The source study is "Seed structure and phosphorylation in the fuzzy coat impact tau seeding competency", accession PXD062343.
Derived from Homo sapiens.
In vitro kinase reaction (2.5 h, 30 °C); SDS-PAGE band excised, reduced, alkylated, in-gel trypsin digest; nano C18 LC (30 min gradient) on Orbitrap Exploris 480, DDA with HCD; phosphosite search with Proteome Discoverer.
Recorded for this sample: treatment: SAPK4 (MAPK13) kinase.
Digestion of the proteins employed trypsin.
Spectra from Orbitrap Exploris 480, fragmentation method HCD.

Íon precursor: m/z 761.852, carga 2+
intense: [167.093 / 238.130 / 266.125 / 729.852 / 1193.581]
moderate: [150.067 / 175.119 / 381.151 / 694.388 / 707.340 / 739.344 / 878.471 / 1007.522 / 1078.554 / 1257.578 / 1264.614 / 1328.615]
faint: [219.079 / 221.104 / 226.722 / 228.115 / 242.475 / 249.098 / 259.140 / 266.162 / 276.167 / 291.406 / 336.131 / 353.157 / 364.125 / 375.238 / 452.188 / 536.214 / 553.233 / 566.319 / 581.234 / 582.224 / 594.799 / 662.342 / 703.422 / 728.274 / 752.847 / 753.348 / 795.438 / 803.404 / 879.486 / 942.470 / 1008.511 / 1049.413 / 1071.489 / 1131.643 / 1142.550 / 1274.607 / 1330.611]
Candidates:
1) H(+57.02)ADAEM(+15.99)TGYVVTR [70%]
2) (+57.02)-HADAEM(+15.99)TGYVVTR [20%]
Localization is not certain.
Protein's organism: Homo sapiens
Measured neutral mass: 1521.689 Da
Ion assignments (best match): y1 175.12 | y2 276.17 | y3 375.24 | y6 694.39 | y7 795.44 | y8 942.47 | y10 1142.55 | y11 1257.58 | y12 1328.62 | b2 266.13 | b3 381.15 | b4 452.19 | b5 581.23 | b6 728.27 | y2-NH3 259.14 | y8-CH4SO 878.47 | y9-CH4SO 1007.52 | y10-CH4SO 1078.55 | y11-CH4SO 1193.58 | y12-CH4SO 1264.61 | a1 167.09 | a2 238.13 | a3 353.16 | a5 553.23 | precursor-CH4SO²⁺ 729.85 | precursor-H2O²⁺ 752.85 | precursor-H2O²⁺ iso1 753.35